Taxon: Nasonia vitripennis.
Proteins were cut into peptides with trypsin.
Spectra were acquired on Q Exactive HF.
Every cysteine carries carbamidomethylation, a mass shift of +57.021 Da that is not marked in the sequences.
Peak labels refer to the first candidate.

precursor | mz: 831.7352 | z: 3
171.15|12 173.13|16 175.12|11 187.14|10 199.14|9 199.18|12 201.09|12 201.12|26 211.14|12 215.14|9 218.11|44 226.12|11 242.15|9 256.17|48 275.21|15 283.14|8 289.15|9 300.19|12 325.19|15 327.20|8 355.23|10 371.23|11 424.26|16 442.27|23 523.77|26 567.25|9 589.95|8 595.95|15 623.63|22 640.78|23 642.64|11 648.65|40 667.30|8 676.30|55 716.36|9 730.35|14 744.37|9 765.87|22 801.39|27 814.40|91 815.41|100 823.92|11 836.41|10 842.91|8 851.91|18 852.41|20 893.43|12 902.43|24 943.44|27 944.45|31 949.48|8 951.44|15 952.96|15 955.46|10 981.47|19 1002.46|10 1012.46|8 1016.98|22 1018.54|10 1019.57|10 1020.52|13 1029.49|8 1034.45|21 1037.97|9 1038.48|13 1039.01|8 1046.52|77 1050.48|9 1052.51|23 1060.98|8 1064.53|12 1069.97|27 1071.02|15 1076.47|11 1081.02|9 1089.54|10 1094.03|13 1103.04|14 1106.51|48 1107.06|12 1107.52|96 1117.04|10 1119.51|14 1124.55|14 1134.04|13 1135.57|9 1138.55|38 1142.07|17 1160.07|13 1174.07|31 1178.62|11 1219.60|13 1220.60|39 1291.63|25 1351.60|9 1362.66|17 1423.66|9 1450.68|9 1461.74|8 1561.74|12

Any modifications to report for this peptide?
Yes, specifically oxidation on M3.

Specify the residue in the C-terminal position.
Q (glutamine).

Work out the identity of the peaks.
201.09	y2-NH3+
218.11	y2+
289.15	y3+
730.35	b13++
765.87	b14++
801.39	b15++
842.91	b16-H2O++
851.91	b16++
852.41	b16++ M+1
893.43	b17-H2O++
902.43	b17++
944.45	b18-NH3++
952.96	b18++
981.47	b19++
1016.98	b20++
1052.51	b21++
1094.03	b22-H2O++
1103.04	b22++
1138.55	b23++
1174.07	b24++

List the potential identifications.
DRM(+15.99)REELAQATAAAATTTGAATAAQ
Estimated confidence: secure
Probably mixed in: TVVAAIYEPPQESTR (2+), giving y1+ 175.12, b2+ 201.12, b3+ 300.19, b4+ 371.23, b5+ 442.27, y7+ 814.40, y8+ 943.44, y9+ 1106.51, y10+ 1219.60